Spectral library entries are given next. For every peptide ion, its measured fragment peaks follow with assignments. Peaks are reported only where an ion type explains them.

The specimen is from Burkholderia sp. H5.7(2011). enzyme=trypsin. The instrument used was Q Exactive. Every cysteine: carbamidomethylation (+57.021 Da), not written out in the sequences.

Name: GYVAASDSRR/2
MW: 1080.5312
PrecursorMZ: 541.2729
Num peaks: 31
112.087 192 imm(R-NH3)
115.087 80 internal AA-CO
136.076 190 imm(Y)
143.082 151 internal AA
143.118 144 internal VA-CO
159.077 75 internal AS
171.113 258 internal VA
175.119 999 y1
193.098 657 a2
221.092 787 b2
320.160 471 b3
346.177 82 y6^2
381.697 161 y7^2
391.197 160 b4
401.223 60 y3-NH3
418.252 249 y3
431.232 419 y8^2
462.235 70 b5
512.764 60 y9^2
532.260 208 prec-H2O^2
532.764 226 prec-NH3^2
603.287 189 y5-NH3
620.305 101 y5
674.331 264 y6-NH3
691.352 71 y6
744.373 68 y7-H2O
745.359 368 y7-NH3
762.389 235 y7
844.427 63 y8-NH3
861.454 54 y8
907.431 52 b9
Reliability: 99%

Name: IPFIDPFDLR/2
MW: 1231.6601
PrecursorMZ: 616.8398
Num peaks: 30
86.097 227 imm(L/I)
120.081 140 imm(F)
175.119 70 y1
183.150 145 a2
211.144 151 b2
217.134 330 internal PF-CO
233.165 69 internal FI-CO
245.129 402 internal PF
261.159 24 internal FI
271.177 21 y2-NH3
288.203 570 y2
324.180 20 y5^2
358.213 170 b3
360.155 52 internal DPF
376.189 38 internal FID
403.232 14 y3
443.301 29 a4
471.297 15 b4
473.240 225 internal PFID
475.183 17 internal DPFD
560.296 231 y9^2
586.326 50 b5
630.326 26 y5-NH3
647.352 999 y5
745.352 17 y6-NH3
762.380 292 y6
875.464 344 y7
945.473 26 b8
1022.533 333 y8
1119.586 94 y9
Reliability: 99%

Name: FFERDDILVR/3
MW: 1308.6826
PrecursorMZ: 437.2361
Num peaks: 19
102.055 15 imm(E)
120.081 999 imm(F)
158.092 14 y1-NH3
175.119 237 y1
257.160 20 y2-NH3
267.149 129 a2
274.187 70 y2
295.142 11 b2
387.271 94 y3
443.760 71 y7^2
499.273 49 y8-H2O^2
500.355 84 y4
508.279 345 y8^2
516.206 46 internal ERDD
581.814 610 y9^2
615.381 37 y5
730.409 37 y6
810.343 76 b6
869.482 13 y7-NH3
Reliability: 99%

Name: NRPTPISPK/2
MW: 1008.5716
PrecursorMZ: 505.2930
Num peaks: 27
70.066 568 imm(P)
84.081 263 imm(K-NH3)
86.097 43 imm(L/I)
101.108 60 imm(K)
129.103 279 y1-H2O
130.087 62 y1-NH3
147.113 289 y1
157.098 43 internal SP-CO
185.093 63 internal SP
226.155 238 y2-H2O
244.166 999 y2
254.125 146 b2-NH3
271.152 146 b2
274.651 47 b5-H2O^2
283.656 52 b5^2
298.177 16 internal PIS
313.187 19 y3-H2O
331.198 307 y3
469.251 100 b4
541.334 20 y5
651.393 139 a6
679.392 141 b6
721.423 35 y7-H2O
738.426 113 a7
739.430 303 y7
748.410 70 b7-H2O
766.421 249 b7
Reliability: 99%

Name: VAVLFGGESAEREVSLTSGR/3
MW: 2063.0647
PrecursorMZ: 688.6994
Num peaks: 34
143.118 117 a2
159.076 18 internal SA
171.113 306 b2
175.119 37 y1
185.165 75 internal VL-CO
213.160 46 internal VL
233.165 27 internal LF-CO
261.159 16 internal LF
270.182 250 b3
284.197 42 internal AVL
318.181 14 internal LFG
355.270 31 a4
360.229 26 internal VLF
383.265 31 b4
420.219 18 y4
431.264 30 internal AVLF
502.778 35 y9^2
533.302 13 y5
602.817 13 y11^2
603.320 15 y11^2+i
620.339 41 y6
646.336 89 y12^2
710.856 15 y13^2
719.410 21 y7
739.368 119 y14^2
759.367 32 y15-NH3^2
767.877 685 y15^2
832.405 25 y16-H2O^2
832.902 33 y16-NH3^2
841.412 999 y16^2
897.954 573 y17^2
947.489 225 y18^2
983.009 82 y19^2
1274.637 13 y12-NH3
Reliability: 99%

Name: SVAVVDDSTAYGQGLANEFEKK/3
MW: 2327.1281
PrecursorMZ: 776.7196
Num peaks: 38
171.113 208 internal VA
187.108 985 b2
240.135 50 b3-H2O
258.145 999 b3
270.182 68 internal VAV
275.208 124 y2
329.220 147 a4
330.130 69 internal VDD
339.204 41 b4-H2O
357.214 261 b4
404.250 51 y3
551.320 110 y4
610.819 50 y11^2
680.360 48 y5
692.354 86 y12^2
727.873 70 y13^2
794.406 115 y6
813.402 49 y15-NH3^2
821.909 131 y15^2
865.443 244 y7
879.421 151 y16^2
927.928 43 y17-H2O^2
928.434 70 y17-H2O^2+i
936.939 307 y17^2
977.964 55 y18-NH3^2
978.517 68 y8
986.473 427 y18^2
1035.550 338 y9
1036.008 100 y19^2
1063.015 40 y20-NH3^2
1071.521 160 y20^2
1146.570 71 y10-NH3
1163.618 72 y10
1203.602 75 y11-NH3
1220.631 586 y11
1366.663 50 y12-NH3
1383.691 393 y12
1454.726 156 y13
Reliability: 99%